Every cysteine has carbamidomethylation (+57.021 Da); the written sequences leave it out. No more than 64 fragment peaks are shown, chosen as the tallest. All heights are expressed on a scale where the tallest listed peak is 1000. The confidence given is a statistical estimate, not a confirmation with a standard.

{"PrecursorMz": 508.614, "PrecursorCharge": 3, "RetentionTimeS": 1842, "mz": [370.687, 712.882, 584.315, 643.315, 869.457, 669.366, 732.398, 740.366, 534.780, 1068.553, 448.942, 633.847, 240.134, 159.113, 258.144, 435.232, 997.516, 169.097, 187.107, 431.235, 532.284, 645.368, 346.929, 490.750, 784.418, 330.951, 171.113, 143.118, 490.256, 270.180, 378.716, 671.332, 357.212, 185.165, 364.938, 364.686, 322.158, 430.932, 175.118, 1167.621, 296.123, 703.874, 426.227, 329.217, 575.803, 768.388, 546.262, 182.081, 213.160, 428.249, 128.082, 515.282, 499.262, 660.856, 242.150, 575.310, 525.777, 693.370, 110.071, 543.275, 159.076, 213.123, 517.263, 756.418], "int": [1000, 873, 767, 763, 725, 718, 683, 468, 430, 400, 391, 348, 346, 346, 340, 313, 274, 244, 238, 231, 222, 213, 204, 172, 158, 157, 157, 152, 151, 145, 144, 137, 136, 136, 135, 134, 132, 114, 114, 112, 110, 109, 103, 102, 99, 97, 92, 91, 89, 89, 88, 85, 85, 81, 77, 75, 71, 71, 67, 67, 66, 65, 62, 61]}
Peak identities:
mz,ion
175.118,y1
431.235,y3
532.284,y4
645.368,y5
732.398,y6
869.457,y7
435.232,y7^2
997.516,y8
499.262,y8^2
1068.553,y9
534.780,y9^2
1167.621,y10
584.315,y10^2
633.847,y11^2
669.366,y12^2
712.882,y13^2
187.107,b2
258.144,b3
357.212,b4
426.227,y7-H2O^2
490.256,y8-H2O^2
490.750,y8-NH3^2
525.777,y9-H2O^2
575.310,y10-H2O^2
575.803,y10-NH3^2
660.856,y12-NH3^2
703.874,y13-H2O^2
169.097,b2-H2O
240.134,b3-H2O
159.113,a2
329.217,a4
143.118,int AV-CO
159.076,int SA
171.113,int AV
270.180,int AVV
110.071,imm H
Top candidate: VSAVVAQHSLTQQR
Match confidence: 0.99
Chemical formula: C64H110N22O21
Protein match: E3 ubiquitin-protein ligase RNF146 (RNF146, Q9NTX7)
Location: 299-312
Taxon: Homo sapiens

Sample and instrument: Derived from Homo sapiens. Peptides were fragmented with HCD.